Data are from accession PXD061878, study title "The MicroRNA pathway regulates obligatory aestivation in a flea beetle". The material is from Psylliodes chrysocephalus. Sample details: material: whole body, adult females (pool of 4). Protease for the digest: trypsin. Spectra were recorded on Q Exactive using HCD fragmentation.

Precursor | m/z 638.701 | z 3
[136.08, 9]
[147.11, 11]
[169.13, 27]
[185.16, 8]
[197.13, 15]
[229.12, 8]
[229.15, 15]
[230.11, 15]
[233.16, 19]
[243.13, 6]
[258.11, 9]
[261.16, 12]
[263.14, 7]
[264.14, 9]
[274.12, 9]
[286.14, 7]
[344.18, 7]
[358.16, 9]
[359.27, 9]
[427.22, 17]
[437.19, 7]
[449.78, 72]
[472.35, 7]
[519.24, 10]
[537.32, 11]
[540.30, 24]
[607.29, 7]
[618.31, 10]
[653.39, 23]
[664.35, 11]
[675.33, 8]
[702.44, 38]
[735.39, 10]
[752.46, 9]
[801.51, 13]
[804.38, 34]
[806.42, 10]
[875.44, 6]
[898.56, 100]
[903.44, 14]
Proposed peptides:
- FIEEVEGVIPVTEILVK: 99%
Modifications: none
Elemental formula: C90H148N18O27
Intensity explained: 78%
Bond coverage: 11 of 16
From protein: Uncharacterized protein (PSYICH_LOCUS13462, A0A9P0GL72)
Protein's organism: Psylliodes chrysocephalus
Observed mass: 1913.081 Da
Stretches of unproven order: F1-I2, E6-G7, T12-E13, L15-V16
Peak labels: y1+ 147.11, int. PV-CO 169.13, int. PV 197.13, int. EV 229.12, y2-NH3+ 229.15, a2+ 233.16, int. IE 243.13, b2+ 261.16, int. VEG 286.14, int. TEI 344.18, int. EEV 358.16, y3+ 359.27, int. PVTE 427.22, y8++ 449.78, y4+ 472.35, b4+ 519.24, int. PVTEI 540.30, b5+ 618.31, int. PVTEIL 653.39, y6+ 702.44, y7+ 801.51, b7+ 804.38, y8+ 898.56, b8+ 903.44